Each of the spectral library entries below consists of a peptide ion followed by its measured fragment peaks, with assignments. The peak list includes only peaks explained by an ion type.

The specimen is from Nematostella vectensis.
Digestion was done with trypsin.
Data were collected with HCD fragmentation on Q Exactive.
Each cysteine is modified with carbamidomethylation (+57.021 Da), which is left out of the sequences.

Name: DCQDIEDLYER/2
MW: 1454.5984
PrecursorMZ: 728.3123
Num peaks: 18
101.07 61 imm. Q
102.06 14 imm. E
133.04 18 imm. C(cam)
136.08 64 imm. Y
175.12 36 y1
248.07 28 a2
276.07 64 b2
304.16 15 y2
404.12 22 b3
467.22 36 y3
519.15 32 b4
580.31 43 y4
695.34 48 y5
824.38 100 y6
937.46 57 y7
1052.49 75 y8
1163.53 33 y9-NH3
1180.55 44 y9
Est. probability: 99%

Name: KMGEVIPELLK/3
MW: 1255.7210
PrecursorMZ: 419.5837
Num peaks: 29
101.11 3 a1
102.06 3 imm. E
104.05 4 imm. M
129.10 35 y1-H2O
130.09 11 y1-NH3
147.11 20 y1
199.11 8 internal PE-CO
201.12 6 internal EV-CO
227.10 44 internal PE
229.12 4 internal EV
243.14 4 internal EL
260.14 3 b2
260.20 12 y2
286.14 8 internal GEV
300.19 34 y5++
318.11 8 internal MGE
340.19 53 internal IPE
373.28 18 y3
417.18 8 internal MGEV
428.20 5 b4-H2O
446.21 15 b4
453.27 13 internal IPEL
502.33 8 y4
517.28 20 a5
527.27 10 b5-H2O
545.28 82 b5
599.38 100 y5
630.36 4 a6
658.36 8 b6
Est. probability: 99%